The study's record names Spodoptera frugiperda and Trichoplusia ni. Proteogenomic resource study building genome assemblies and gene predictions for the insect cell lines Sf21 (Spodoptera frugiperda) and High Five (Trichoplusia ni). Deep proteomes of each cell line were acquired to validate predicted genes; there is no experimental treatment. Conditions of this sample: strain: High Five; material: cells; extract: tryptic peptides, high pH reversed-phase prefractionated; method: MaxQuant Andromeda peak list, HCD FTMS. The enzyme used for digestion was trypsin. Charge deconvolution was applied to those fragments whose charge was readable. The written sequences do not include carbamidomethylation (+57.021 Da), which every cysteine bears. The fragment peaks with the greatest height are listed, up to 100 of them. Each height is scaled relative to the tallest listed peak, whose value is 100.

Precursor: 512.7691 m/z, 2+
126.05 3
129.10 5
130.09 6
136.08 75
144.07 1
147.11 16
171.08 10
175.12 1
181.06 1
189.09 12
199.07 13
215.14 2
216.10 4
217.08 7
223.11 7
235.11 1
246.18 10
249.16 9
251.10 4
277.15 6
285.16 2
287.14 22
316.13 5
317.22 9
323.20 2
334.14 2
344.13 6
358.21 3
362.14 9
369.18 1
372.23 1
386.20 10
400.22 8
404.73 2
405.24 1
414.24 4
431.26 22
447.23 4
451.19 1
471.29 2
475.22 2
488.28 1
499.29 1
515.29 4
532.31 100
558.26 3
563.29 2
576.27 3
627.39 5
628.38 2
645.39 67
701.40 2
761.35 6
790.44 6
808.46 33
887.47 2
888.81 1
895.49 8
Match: ESYLTNAVK [99%]
Precursor mass error: -0.0 ppm | Backbone bonds with an ion: 8 of 8 | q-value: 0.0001
What each peak is:
mz,ion
129.10,y1-H2O
130.09,y1-NH3
136.08,Y immonium
147.11,y1
189.09,a2
199.07,b2-H2O
215.14,internal LT
216.10,internal TN
217.08,b2
223.11,internal SY-CO
246.18,y2
249.16,internal YL-CO
251.10,internal SY
277.15,internal YL
285.16,internal NAV
287.14,internal TNA
317.22,y3
323.20,y6²⁺
362.14,b3-H2O
386.20,internal TNAV
400.22,internal LTNA
404.73,y7²⁺
414.24,y4-NH3
431.26,y4
475.22,b4-H2O
515.29,y5-NH3
532.31,y5
576.27,b5-H2O
627.39,y6-H2O
645.39,y6
761.35,b7-H2O
790.44,y7-H2O
808.46,y7
895.49,y8